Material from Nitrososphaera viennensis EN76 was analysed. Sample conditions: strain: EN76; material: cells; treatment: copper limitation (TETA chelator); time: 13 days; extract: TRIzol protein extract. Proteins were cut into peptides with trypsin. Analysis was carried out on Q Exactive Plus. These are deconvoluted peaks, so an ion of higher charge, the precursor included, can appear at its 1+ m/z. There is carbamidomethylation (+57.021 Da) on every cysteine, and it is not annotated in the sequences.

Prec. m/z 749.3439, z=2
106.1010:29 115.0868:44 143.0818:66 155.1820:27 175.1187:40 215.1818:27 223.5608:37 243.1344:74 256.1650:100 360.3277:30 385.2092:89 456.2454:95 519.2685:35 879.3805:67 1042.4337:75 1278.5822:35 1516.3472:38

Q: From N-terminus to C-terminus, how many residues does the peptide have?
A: Number of residues: 12.

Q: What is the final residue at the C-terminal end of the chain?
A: Arginine, written R.

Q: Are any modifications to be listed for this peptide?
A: Yes. Mods: carbamylation on the N-terminus.

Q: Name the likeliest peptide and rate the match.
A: {"[Carbamyl]-VLEAYMNDVMNR": "probable, 90%"}

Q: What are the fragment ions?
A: b2 = 256.17, b4 = 456.25, b3 = 385.21, y8 = 1042.43, internal LE = 243.13, y7 = 879.38, b1 = 143.08, a1 = 115.09, y1 = 175.12, y4 = 519.27